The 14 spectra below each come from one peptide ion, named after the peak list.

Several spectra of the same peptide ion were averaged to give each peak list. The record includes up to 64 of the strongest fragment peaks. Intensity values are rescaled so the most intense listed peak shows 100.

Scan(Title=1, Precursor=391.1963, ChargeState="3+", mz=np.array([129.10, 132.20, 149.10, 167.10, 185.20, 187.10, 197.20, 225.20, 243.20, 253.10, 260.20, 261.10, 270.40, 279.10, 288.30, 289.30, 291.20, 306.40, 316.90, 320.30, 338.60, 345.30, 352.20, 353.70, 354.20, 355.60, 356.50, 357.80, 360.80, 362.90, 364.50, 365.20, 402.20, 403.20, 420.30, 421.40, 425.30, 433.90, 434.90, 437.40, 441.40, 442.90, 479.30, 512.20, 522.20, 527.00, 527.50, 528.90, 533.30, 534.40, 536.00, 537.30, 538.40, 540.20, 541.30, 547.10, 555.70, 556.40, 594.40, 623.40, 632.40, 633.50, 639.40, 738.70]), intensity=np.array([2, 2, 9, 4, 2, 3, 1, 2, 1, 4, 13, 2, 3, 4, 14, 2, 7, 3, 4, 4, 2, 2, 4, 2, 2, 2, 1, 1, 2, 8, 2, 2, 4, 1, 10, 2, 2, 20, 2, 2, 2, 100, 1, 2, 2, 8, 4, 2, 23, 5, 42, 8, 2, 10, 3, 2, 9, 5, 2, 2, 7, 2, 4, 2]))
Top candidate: TWDHVIESGK
Certainty: firm
Could also be: none found
Modifications: none
Theoretical neutral mass: 1170.5669 Da
Protein: Uncharacterized protein C777.12c (SPCC777.12c, O74551)
Stretches of unproven order: D3-H4, S8-K10
Interpreted peaks: 187.10 y2-17, 260.20 a2, 288.30 b2, 291.20 y3, 316.90 y6^2+, 320.30 b5^2+, 402.20 y4-18, 420.30 y4, 421.40 y4 iso1, 433.90 y8-18^2+, 442.90 y8^2+, 533.30 y5, 534.40 y5 iso1, 536.00 y9^2+, 540.20 b4, 541.30 b4 iso1, 632.40 y6, 633.50 y6 iso1, 639.40 b5

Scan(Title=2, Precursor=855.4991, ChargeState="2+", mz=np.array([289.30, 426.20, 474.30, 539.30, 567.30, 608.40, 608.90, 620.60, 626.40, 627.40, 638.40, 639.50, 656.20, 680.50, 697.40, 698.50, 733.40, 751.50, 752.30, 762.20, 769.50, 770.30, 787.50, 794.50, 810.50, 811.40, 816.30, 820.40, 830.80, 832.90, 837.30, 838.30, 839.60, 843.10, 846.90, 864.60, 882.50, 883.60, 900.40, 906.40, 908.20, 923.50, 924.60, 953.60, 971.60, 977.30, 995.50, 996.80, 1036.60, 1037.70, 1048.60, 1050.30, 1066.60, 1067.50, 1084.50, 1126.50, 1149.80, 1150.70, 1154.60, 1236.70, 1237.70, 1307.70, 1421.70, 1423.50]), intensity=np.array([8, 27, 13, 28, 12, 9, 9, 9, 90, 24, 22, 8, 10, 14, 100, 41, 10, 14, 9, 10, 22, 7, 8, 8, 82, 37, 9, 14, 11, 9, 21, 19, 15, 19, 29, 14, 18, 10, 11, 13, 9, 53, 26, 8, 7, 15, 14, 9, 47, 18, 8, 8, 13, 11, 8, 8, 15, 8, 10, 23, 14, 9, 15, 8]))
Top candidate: STTLASLLLLASLHNR
Certainty: firm
Could also be: none found
Modifications: none
Theoretical neutral mass: 1708.9836 Da
Protein: Multifunctional protein ura1 (ura1, Q09794)
Stretches of unproven order: S1-L4, N15-R16
Interpreted peaks: 289.30 y2, 426.20 y3, 474.30 b5, 539.30 y4, 626.40 y5, 627.40 y5 iso1, 697.40 y6, 698.50 y6 iso1, 769.50 b8-18, 787.50 b8, 810.50 y7, 811.40 y7 iso1, 882.50 b9-18, 883.60 b9-18 iso1, 900.40 b9, 923.50 y8, 924.60 y8 iso1, 1036.60 y9, 1037.70 y9 iso1, 1066.60 b11-18, 1067.50 b11-18 iso1, 1084.50 b11, 1149.80 y10, 1150.70 y10 iso1, 1236.70 y11, 1237.70 y11 iso1, 1307.70 y12, 1421.70 b14

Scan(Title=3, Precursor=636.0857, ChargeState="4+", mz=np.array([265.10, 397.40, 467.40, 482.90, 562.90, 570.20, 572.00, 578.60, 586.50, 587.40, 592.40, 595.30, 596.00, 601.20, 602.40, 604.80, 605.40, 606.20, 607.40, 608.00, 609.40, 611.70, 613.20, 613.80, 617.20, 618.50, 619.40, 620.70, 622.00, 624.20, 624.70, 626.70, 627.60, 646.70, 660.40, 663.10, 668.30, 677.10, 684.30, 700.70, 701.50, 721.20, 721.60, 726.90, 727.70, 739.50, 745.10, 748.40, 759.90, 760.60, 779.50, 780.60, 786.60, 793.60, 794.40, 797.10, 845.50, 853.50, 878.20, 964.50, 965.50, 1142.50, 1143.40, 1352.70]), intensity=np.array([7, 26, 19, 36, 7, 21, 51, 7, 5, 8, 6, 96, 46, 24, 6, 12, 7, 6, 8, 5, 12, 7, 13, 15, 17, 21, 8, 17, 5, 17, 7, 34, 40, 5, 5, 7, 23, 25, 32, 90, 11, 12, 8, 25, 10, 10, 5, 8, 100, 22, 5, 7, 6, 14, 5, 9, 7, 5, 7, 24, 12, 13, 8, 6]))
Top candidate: YTVQLVEHGDPLPQPQAGSHVIR
Certainty: firm
Could also be: none found
Modifications: none
Theoretical neutral mass: 2540.3136 Da
Protein: Uncharacterized protein C24B11.05 (SPAC24B11.05, Q09893)
Stretches of unproven order: V6-H8, G9-D10, P13-Q14, P15-Q16, G18-R23
Interpreted peaks: 265.10 b2, 397.40 y11^3+, 467.40 y13^3+, 482.90 y9^2+, 572.00 b10^2+, 586.50 y11-18^2+, 595.30 y11^2+, 605.40 b5, 620.70 b11^2+, 668.30 y6, 677.10 b12^2+, 684.30 y19^3+, 700.70 y13^2+, 726.90 y20^3+, 739.50 y7, 759.90 y21^3+, 780.60 b14-18^2+, 786.60 y15^2+, 793.60 y22^3+, 964.50 y9, 965.50 y9 iso1, 1142.50 b10, 1143.40 b10 iso1, 1352.70 b12

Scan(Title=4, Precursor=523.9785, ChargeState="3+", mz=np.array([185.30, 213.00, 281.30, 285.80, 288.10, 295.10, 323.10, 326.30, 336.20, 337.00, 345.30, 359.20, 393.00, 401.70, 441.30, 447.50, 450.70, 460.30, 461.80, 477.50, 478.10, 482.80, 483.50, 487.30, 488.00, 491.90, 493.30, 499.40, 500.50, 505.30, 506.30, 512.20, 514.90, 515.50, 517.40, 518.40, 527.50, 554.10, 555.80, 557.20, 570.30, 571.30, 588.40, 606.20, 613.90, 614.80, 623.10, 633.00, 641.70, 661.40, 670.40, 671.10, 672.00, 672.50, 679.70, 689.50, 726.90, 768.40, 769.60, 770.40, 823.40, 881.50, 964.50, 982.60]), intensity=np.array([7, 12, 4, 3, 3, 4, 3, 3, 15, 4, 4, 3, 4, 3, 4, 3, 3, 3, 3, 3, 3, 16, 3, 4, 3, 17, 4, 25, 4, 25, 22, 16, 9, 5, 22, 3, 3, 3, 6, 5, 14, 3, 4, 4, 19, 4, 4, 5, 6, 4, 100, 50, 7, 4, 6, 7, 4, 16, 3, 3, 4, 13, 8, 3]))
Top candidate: VLLLDDVITAGTAIR
Certainty: firm
Could also be: none found
Modifications: none
Theoretical neutral mass: 1568.9138 Da
Protein: Orotate phosphoribosyltransferase (ura5, O94331)
Stretches of unproven order: V1-L2, L4-V7, I14-R15
Interpreted peaks: 213.00 b2, 288.10 y2, 326.30 b3, 336.20 y7-18^2+, 345.30 y7^2+, 359.20 y3, 401.70 y8^2+, 460.30 y4, 482.80 b9-18^2+, 491.90 b9^2+, 499.40 y5-18, 500.50 y5-18 iso1, 517.40 y5, 518.40 y5 iso1, 570.30 y6-18, 588.40 y6, 613.90 y12-18^2+, 670.40 y13-18^2+, 768.40 b7, 769.60 b7 iso1, 881.50 b8, 982.60 b9

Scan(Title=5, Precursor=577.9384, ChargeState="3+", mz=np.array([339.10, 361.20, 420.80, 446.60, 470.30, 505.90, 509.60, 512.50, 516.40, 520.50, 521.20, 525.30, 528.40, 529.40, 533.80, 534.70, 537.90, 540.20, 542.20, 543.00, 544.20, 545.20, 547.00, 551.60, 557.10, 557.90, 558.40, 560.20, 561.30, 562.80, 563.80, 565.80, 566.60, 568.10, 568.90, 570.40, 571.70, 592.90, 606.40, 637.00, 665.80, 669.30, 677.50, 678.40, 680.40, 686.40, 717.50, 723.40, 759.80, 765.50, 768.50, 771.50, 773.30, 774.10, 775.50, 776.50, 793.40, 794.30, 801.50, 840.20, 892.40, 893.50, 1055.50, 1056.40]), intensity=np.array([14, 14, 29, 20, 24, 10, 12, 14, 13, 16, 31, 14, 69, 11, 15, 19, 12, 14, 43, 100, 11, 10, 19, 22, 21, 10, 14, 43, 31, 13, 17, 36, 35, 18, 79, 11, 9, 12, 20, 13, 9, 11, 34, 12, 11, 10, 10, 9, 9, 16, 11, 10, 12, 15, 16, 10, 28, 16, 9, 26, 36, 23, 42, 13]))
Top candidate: YSNSDLIVYVGC[Carbamidomethyl]GER
Certainty: good
Could also be: none found
Modifications: carbamidomethylation on C12
Theoretical neutral mass: 1730.7934 Da
Protein: V-type proton ATPase catalytic subunit A (vma1, P31406)
Stretches of unproven order: Y1-I7, V10-G11, G13-R15
Interpreted peaks: 361.20 y3, 420.80 y7^2+, 470.30 y8^2+, 521.20 y4, 528.40 b9^2+, 560.20 y5-18, 568.90 b10-18^2+, 606.40 b11^2+, 686.40 b12^2+, 793.40 b7, 794.30 b7 iso1, 892.40 b8, 893.50 b8 iso1, 1055.50 b9, 1056.40 b9 iso1

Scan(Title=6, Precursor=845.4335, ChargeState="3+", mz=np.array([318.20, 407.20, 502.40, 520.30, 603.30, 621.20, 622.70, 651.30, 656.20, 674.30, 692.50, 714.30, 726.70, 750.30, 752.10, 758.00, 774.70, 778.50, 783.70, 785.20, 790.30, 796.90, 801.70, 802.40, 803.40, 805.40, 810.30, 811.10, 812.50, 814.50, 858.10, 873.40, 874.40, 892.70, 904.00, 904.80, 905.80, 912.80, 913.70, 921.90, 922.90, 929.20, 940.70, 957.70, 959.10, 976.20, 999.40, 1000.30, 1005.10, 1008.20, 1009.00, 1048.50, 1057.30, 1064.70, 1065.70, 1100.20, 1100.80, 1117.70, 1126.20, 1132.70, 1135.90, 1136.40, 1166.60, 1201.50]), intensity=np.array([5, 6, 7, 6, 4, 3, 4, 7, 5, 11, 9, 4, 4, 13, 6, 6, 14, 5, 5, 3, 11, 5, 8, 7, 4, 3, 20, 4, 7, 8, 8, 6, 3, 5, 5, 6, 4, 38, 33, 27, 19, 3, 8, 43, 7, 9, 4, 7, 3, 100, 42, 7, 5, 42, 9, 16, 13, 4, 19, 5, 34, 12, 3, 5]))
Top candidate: TYAAITAQAPVM[Oxidation]VHNLWSFVNGK
Certainty: firm
Could also be: none found
Modifications: oxidation on M12
Theoretical neutral mass: 2533.2788 Da
Protein: Sulfide:quinone oxidoreductase, mitochondrial (hmt2, O94284)
Stretches of unproven order: T1-Y2, A9-V13, H14-W17, S18-K23
Interpreted peaks: 407.20 b4, 520.30 b5, 603.30 b6-18, 621.20 b6, 651.30 y6, 674.30 b7-18, 692.50 b7, 802.40 b8-18, 858.10 y15^2+, 873.40 b9-18, 921.90 y16^2+, 957.70 y17^2+, 1008.20 y18^2+, 1064.70 y9 or y19^2+, 1100.20 y20^2+ or b20-18^2+, 1135.90 y21^2+, 1201.50 y10

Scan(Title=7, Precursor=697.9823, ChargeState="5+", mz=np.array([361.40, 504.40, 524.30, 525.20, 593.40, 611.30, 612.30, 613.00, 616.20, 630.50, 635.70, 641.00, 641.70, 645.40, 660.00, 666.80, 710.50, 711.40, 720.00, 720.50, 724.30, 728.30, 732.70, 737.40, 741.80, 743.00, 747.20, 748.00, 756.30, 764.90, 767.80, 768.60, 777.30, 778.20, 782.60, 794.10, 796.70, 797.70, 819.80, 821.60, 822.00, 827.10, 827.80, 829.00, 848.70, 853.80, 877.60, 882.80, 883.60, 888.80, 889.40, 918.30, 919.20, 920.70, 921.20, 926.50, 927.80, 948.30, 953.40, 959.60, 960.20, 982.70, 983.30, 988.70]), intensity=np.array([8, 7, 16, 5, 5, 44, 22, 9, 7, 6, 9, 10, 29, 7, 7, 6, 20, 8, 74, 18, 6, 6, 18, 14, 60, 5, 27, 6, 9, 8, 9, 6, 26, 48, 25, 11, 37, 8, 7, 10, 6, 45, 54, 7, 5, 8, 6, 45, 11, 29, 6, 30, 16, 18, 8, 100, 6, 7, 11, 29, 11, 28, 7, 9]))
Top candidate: TVIAVARNRAIDVIVNEVSNRSTPSLVSYGER
Certainty: good
Could also be: none found
Modifications: none
Theoretical neutral mass: 3484.8750 Da
Protein: Heat shock protein homolog pss1 (pss1, O59838)
Stretches of unproven order: T1-D12, V13-I14, V18-T23, P24-S25, G30-R32
Interpreted peaks: 361.40 y3, 504.40 y9^2+, 524.30 y4, 525.20 y4 iso1, 593.40 y5-18, 611.30 y5, 612.30 y5 iso1, 641.00 b12^2+, 710.50 y6, 747.20 b14^2+, 796.70 b15^2+, 853.80 b16^2+, 888.80 b25^3+, 918.30 b17^2+, 926.50 b26^3+, 948.30 y17^2+

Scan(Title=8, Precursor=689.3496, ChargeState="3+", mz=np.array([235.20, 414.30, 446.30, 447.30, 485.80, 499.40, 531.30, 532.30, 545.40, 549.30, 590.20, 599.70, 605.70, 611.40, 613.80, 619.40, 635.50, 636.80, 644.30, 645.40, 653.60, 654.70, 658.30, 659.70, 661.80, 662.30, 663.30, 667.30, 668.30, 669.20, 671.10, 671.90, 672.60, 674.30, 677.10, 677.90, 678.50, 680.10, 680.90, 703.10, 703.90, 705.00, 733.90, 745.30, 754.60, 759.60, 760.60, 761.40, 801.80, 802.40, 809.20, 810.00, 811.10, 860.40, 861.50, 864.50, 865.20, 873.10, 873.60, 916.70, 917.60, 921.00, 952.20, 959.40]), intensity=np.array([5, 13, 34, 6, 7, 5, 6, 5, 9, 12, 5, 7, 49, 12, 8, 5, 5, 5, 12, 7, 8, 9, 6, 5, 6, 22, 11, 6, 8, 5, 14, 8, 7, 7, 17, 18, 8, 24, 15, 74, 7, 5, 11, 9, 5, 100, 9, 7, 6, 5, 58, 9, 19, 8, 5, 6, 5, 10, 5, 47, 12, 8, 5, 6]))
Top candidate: YASQVIPFYHDSLVPSSR
Certainty: firm
Could also be: none found
Modifications: none
Theoretical neutral mass: 2065.0269 Da
Protein: 26S proteasome regulatory subunit rpn12 (rpn12, P50524)
Stretches of unproven order: F8-Y9, P15-R18
Interpreted peaks: 235.20 b2, 446.30 y4, 447.30 y4 iso1, 499.40 y9^2+, 531.30 b5-18, 545.40 y5, 549.30 b5, 611.40 y16^3+, 644.30 b6-18, 654.70 y11^2+, 658.30 y6, 662.30 b6, 663.30 b6 iso1, 703.10 y12^2+, 745.30 y7, 759.60 y13^2+, 809.20 y14^2+, 811.10 b14^2+, 860.40 y8, 861.50 y8 iso1, 873.10 y15^2+, 916.70 y16^2+, 952.20 y17^2+

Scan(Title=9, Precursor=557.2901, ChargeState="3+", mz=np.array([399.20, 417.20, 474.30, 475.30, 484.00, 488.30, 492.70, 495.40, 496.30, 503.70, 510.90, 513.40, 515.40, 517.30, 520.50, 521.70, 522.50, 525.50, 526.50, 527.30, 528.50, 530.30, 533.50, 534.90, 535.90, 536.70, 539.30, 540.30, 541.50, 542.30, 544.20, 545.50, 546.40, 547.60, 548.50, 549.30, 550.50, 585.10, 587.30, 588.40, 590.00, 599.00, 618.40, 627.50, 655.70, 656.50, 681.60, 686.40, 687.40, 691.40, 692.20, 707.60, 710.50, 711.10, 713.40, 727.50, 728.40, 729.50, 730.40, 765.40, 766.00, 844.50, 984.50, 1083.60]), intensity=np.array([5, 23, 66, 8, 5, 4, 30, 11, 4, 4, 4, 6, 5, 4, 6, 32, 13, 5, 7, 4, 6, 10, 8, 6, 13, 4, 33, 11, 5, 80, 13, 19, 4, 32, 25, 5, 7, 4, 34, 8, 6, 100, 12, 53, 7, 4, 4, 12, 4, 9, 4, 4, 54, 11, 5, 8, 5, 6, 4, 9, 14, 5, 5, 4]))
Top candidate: YHHQTFGIVIGGANR
Certainty: good
Could also be: none found
Modifications: none
Theoretical neutral mass: 1668.8485 Da
Protein: ATP-dependent RNA helicase has1 (has1, Q09916)
Stretches of unproven order: Y1-I8, G12-A13, N14-R15
Interpreted peaks: 417.20 y4, 474.30 y5, 475.30 y5 iso1, 492.70 b8^2+, 542.30 b9^2+, 544.20 y11-18^2+ or y11-17^2+, 587.30 y6, 588.40 y6 iso1, 599.00 b10^2+, 618.40 b11-18^2+, 627.50 b11^2+, 686.40 y7, 687.40 y7 iso1, 691.40 b13^2+, 984.50 b8, 1083.60 b9

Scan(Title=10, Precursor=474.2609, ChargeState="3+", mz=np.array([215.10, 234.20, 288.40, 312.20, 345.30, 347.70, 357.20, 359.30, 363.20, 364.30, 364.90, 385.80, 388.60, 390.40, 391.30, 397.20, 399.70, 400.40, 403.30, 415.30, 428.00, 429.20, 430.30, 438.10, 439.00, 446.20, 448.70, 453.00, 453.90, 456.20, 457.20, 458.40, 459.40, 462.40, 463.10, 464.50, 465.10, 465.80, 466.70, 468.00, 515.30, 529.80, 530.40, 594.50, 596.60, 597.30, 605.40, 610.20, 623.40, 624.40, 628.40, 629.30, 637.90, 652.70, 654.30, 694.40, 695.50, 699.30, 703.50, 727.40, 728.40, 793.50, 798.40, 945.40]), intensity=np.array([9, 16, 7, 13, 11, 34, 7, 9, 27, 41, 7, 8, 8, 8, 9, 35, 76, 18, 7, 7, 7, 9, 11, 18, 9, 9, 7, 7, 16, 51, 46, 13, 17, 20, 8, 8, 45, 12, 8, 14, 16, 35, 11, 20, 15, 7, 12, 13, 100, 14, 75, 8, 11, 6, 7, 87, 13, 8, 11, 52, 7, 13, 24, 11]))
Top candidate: VEQSALVAFLESK
Certainty: firm
Could also be: none found
Modifications: none
Theoretical neutral mass: 1419.7609 Da
Protein: FACT complex subunit pob3 (pob3, O94529)
Stretches of unproven order: V1-Q3, S4-A5, F9-L10
Interpreted peaks: 234.20 y2, 312.20 y5^2+, 347.70 y6^2+, 357.20 b3, 363.20 y3, 364.30 b7^2+, 397.20 y7^2+, 399.70 b8^2+, 453.90 y8^2+, 464.50 b9-18^2+, 515.30 b5, 529.80 b10^2+, 594.50 b11^2+, 605.40 y5-18, 623.40 y5, 624.40 y5 iso1, 628.40 b6, 629.30 b6 iso1, 637.90 b12^2+, 694.40 y6, 695.50 y6 iso1, 727.40 b7, 728.40 b7 iso1, 793.50 y7, 798.40 b8

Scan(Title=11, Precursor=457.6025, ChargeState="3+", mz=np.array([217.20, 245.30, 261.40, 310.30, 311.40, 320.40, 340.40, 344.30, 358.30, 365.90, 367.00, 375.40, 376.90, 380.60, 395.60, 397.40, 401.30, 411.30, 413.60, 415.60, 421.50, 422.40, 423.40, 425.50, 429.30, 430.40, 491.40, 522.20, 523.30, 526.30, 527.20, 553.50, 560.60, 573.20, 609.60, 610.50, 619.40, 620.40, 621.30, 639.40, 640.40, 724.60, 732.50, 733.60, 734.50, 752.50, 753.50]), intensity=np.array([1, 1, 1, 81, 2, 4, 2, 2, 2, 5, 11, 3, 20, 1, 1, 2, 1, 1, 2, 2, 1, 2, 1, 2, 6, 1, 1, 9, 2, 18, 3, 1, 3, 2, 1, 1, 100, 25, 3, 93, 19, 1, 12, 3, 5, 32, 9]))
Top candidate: TPVEVILPFVEK
Certainty: good
Could also be: none found
Modifications: none
Theoretical neutral mass: 1369.7857 Da
Protein: Ribulose-phosphate 3-epimerase (SPAC31G5.05c, O14105)
Stretches of unproven order: T1-V5, V10-K12
Interpreted peaks: 310.30 y5^2+, 320.40 b6^2+, 367.00 y6^2+, 375.40 y3, 376.90 b7^2+, 522.20 y4, 523.30 y4 iso1, 526.30 b5, 527.20 b5 iso1, 619.40 y5, 620.40 y5 iso1, 639.40 b6, 640.40 b6 iso1, 732.50 y6, 733.60 y6 iso1, 734.50 b7-18, 752.50 b7, 753.50 b7 iso1

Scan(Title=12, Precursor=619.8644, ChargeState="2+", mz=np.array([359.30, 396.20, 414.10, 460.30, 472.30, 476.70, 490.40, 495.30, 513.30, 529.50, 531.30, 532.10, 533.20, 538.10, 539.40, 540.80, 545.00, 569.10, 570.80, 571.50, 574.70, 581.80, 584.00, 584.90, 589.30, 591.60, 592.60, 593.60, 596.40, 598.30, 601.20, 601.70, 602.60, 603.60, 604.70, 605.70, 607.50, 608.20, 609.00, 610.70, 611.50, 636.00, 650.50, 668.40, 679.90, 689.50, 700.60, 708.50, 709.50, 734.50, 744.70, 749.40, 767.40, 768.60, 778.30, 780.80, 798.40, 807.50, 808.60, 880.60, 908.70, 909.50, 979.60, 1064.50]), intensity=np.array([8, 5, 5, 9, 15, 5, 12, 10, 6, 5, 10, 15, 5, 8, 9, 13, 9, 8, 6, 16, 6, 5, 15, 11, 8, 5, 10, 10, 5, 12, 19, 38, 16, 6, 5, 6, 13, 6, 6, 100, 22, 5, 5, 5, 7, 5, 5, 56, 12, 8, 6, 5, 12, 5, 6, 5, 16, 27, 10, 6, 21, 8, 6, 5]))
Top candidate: TGTATVHVLLAR
Certainty: firm
Could also be: none found
Modifications: none
Theoretical neutral mass: 1237.7143 Da
Protein: Probable Rho-type GTPase-activating protein 2 (rga2, Q10164)
Stretches of unproven order: T1-G2, L10-R12
Interpreted peaks: 359.30 y3, 472.30 y4, 490.40 y9^2+, 513.30 b6-18, 531.30 b6, 540.80 y10^2+, 571.50 y5, 610.70 precursor-18^2+, 668.40 b7, 708.50 y6, 709.50 y6 iso1, 749.40 b8-18, 767.40 b8, 768.60 b8 iso1, 807.50 y7, 808.60 y7 iso1, 880.60 b9, 908.70 y8, 979.60 y9

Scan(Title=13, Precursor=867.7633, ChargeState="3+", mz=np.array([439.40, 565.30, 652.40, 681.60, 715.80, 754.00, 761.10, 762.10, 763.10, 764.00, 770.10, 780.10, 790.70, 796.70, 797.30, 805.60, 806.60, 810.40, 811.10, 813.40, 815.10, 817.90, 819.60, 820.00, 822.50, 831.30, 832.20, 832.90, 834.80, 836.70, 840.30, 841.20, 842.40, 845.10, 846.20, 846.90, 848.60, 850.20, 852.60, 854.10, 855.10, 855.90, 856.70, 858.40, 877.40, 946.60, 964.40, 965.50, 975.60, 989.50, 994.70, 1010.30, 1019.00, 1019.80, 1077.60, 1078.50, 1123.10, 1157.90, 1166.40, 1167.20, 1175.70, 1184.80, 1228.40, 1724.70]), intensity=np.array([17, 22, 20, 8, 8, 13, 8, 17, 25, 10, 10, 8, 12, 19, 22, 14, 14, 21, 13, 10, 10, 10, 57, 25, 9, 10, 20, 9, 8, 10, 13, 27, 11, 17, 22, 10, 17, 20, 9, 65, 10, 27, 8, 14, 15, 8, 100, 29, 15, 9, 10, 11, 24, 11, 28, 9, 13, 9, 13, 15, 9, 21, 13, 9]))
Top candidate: VGLSGSIDM[Oxidation]LKDEYLSPQSPSFSK
Certainty: firm
Could also be: none found
Modifications: oxidation on M9
Theoretical neutral mass: 2600.2680 Da
Protein: Dolichyl-diphosphooligosaccharide--protein glycosyltransferase subunit wbp1 (wbp1, O59866)
Stretches of unproven order: V1-S4, G5-I7, D8-L10, K11-E13, P17-Q18, P20-F22
Interpreted peaks: 439.40 y8^2+, 565.30 y5, 652.40 y6, 681.60 b13^2+, 754.00 b14-18^2+, 763.10 b14^2+, 819.60 b15^2+, 854.10 b16-18^2+, 858.40 b9-18, 877.40 y8, 964.40 y9, 965.50 y9 iso1, 975.60 b18^2+, 989.50 b10, 994.70 y17^2+, 1019.00 b19^2+, 1077.60 y10, 1078.50 y10 iso1, 1123.10 y20^2+, 1175.70 b22-18^2+, 1184.80 b22^2+, 1228.40 b23^2+, 1724.70 b16

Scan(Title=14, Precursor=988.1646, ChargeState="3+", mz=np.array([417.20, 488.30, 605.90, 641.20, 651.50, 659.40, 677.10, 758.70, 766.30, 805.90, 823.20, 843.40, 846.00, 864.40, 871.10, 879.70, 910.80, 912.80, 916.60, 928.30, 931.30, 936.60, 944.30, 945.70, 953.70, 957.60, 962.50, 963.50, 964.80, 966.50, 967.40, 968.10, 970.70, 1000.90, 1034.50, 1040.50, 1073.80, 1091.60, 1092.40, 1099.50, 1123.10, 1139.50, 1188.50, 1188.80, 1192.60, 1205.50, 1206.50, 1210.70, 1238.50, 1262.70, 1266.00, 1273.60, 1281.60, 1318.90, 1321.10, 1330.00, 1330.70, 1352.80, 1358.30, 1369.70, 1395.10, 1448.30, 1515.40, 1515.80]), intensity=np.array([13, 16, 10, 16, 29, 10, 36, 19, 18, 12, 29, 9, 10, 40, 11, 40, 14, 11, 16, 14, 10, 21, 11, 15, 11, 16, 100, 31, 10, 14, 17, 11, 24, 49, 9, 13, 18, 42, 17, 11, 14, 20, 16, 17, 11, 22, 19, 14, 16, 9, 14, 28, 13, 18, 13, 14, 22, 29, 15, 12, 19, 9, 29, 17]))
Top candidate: VVNGIQQATEVAAAYELNEPVDYAIER
Certainty: firm
Could also be: none found
Modifications: none
Theoretical neutral mass: 2961.4720 Da
Protein: Uncharacterized protein C211.03 (SPBC211.03c, Q9P7R8)
Stretches of unproven order: V1-E10, P20-V21, I25-R27
Interpreted peaks: 417.20 y3, 488.30 y4, 651.50 y5, 677.10 b14^2+, 758.70 b15^2+, 766.30 y6, 805.90 y13^2+, 823.20 b16^2+, 879.70 b17^2+, 912.80 y16^2+, 936.60 b18^2+, 962.50 y8, 963.50 y8 iso1, 1000.90 b19^2+, 1040.50 b10, 1091.60 y9, 1092.40 y9 iso1, 1139.50 b11, 1188.50 y10-17, 1192.60 b12-18, 1205.50 y10, 1206.50 y10 iso1, 1210.70 b12, 1238.50 b23^2+, 1273.60 b24^2+, 1281.60 b13, 1352.80 b14, 1515.80 b15

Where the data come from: Sample species: Schizosaccharomyces pombe. Fragmentation = CID. Fragments were measured at unit resolution, so match them within 0.5 m/z.